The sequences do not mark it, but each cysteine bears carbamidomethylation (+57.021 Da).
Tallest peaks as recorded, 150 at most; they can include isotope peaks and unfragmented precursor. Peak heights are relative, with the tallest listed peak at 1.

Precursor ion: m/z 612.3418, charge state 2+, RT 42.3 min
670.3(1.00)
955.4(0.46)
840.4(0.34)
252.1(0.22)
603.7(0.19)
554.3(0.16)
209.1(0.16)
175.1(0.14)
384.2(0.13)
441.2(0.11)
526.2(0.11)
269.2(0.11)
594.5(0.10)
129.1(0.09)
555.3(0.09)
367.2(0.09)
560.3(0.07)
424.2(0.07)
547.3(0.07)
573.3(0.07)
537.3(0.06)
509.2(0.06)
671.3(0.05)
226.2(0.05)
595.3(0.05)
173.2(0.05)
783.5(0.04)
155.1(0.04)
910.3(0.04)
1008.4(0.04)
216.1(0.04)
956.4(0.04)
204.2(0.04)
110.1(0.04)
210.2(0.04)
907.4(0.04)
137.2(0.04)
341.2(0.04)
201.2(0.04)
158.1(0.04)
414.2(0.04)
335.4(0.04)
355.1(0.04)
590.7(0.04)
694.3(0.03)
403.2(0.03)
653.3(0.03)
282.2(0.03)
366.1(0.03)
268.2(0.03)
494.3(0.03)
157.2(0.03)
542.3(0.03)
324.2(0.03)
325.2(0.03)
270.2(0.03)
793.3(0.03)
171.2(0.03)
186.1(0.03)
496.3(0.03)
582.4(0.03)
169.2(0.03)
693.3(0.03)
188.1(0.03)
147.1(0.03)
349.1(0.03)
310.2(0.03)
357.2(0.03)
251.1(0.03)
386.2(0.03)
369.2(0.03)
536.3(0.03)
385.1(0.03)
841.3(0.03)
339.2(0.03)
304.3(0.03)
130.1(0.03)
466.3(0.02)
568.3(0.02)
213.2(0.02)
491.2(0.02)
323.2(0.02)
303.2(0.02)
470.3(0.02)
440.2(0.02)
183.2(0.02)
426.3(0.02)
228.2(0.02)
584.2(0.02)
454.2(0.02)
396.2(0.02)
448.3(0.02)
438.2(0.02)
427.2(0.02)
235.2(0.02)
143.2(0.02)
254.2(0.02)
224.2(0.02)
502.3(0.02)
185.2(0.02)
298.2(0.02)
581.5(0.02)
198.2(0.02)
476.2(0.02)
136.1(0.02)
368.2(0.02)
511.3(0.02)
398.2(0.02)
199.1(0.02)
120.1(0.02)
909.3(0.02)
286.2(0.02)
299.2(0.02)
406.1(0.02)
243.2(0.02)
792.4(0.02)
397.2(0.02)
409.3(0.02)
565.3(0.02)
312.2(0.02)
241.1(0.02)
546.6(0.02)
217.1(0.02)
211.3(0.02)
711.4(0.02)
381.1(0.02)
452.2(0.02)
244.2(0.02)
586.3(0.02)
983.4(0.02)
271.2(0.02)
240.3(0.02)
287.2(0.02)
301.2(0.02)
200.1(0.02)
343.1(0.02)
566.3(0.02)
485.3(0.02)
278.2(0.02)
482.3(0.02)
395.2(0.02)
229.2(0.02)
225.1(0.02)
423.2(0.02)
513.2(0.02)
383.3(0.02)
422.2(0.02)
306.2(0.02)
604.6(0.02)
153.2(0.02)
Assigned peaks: 175.1 [y1] | 403.2 [y3] | 502.3 [y4] | 573.3 [y5] | 670.3 [y6] | 783.5 [y7] | 840.4 [y8] | 955.4 [y9] | 269.2 [b2] | 384.2 [b3] | 441.2 [b4] | 554.3 [b5] | 653.3 [y6-NH3] | 251.1 [b2-H2O] | 252.1 [b2-NH3] | 366.1 [b3-H2O] | 367.2 [b3-NH3] | 424.2 [b4-NH3] | 536.3 [b5-H2O] | 526.2 [a5] | 368.2 [b3-NH3 isotope] | 671.3 [y6 isotope] | 841.3 [y8 isotope] | 956.4 [y9 isotope]
Ranking:
1) (+26.02)-NKDGIPAVVER 85%
Modifications: an acetaldehyde adduct on the N-terminus; Mass error: +1.7 ppm; Matched intensity: 46%; Neutral mass: 1222.669 Da; Order not shown by the fragments: N1-K2, V9-E10

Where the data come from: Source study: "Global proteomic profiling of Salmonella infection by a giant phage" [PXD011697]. Sample source (organism): Salmonella phage SPN3US. Sample conditions: material: cells; medium: M9CA medium with glucose. Proteolytic enzyme: trypsin. The instrument in this experiment was Orbitrap Fusion Lumos. MS2 resolution: low (0.5 m/z tolerance).